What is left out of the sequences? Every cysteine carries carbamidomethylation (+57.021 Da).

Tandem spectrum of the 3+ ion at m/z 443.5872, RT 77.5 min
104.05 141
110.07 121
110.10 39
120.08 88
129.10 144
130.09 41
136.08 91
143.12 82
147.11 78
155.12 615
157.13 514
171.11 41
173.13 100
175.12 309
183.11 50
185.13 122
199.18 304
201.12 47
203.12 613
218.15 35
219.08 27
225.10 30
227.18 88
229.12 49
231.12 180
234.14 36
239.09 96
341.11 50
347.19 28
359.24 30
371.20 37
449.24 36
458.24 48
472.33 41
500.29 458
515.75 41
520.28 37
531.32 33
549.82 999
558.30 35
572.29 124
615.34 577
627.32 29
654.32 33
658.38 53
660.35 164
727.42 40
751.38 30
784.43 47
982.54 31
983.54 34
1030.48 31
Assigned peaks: y1 +R (175.12), y3 +AI (359.24), y4 +I (472.33), y6 +GE (658.38), y9++ +ANR (500.29), y10++ +V (549.82), y11++ +M (615.34), b2 +VM (231.12), y9-NH3 (982.54), a2 (203.12), internal VA-CO (143.12), internal IA-CO (157.13), internal VA (171.11), internal IA (185.13), Imm-M (104.05), y9-NH3 13C (983.54)
Sequence: VMVANRGEIAIR
Probability: 99%
Could also be: none found
Molecular formula: C56H101N19O16S | Calculated mass: 1327.7394 Da | Precursor error: +0.2 ppm | Explained intensity: 59% | Organism: Caenorhabditis elegans | Order not fixed by the main ion series: A4-R6, G7-E8, A10-I11

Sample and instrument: Origin (species): Caenorhabditis elegans. Experimental condition: material: whole animals, neuronal proteins labelled by TurboID; genotype: pkc-1(nj3) loss of function; pan-neuronal TurboID; time: young adult; extract: streptavidin-enriched proteins, total peptides. The digesting enzyme was trypsin. Instrument = Q Exactive HF; fragmentation = HCD.